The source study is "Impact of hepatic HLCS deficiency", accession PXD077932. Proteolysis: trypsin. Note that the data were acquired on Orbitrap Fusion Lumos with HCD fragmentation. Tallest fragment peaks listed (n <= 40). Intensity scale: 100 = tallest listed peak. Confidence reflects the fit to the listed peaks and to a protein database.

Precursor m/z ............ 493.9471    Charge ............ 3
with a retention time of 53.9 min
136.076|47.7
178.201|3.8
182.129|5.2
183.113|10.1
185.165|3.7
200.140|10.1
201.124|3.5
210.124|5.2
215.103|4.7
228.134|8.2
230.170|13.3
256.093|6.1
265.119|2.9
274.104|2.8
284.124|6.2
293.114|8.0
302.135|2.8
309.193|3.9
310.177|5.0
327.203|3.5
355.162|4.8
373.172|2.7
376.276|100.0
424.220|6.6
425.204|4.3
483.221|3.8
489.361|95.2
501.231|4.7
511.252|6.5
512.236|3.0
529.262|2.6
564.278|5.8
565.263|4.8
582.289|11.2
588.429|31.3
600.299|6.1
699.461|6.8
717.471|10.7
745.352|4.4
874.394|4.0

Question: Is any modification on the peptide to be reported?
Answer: Modified: yes (a TMT 6/10/11-plex tag on K11).

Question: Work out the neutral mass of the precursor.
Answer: (m/z − 1.00728) × 3 = 1478.819 Da.

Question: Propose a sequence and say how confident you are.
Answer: QVVDSAYEVIK(tmt)
Match confidence: 99%

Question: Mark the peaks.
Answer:
mz,ion
136.076,immonium Y
200.140,a(2)
210.124,b(2)-H2O
215.103,VD internal
228.134,b(2)
230.170,cleaved tag
256.093,DSA-H2O internal
265.119,YE-CO internal
274.104,DSA internal
284.124,VDS-H2O internal
293.114,YE internal
302.135,VDS internal
309.193,b(3)-H2O
310.177,b(3)-NH3
327.203,b(3)
373.172,VDSA internal
376.276,y(1)
424.220,b(4)-H2O
425.204,b(4)-NH3
489.361,y(2)
511.252,b(5)-H2O
512.236,b(5)-NH3
529.262,b(5)
582.289,b(6)-H2O
588.429,y(3)
600.299,b(6)
699.461,y(4)-H2O
717.471,y(4)
745.352,b(7)-H2O
874.394,b(8)-H2O

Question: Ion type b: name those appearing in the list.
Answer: b2, b3, b5 and b6.

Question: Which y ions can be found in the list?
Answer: y1, y2, y3 and y4.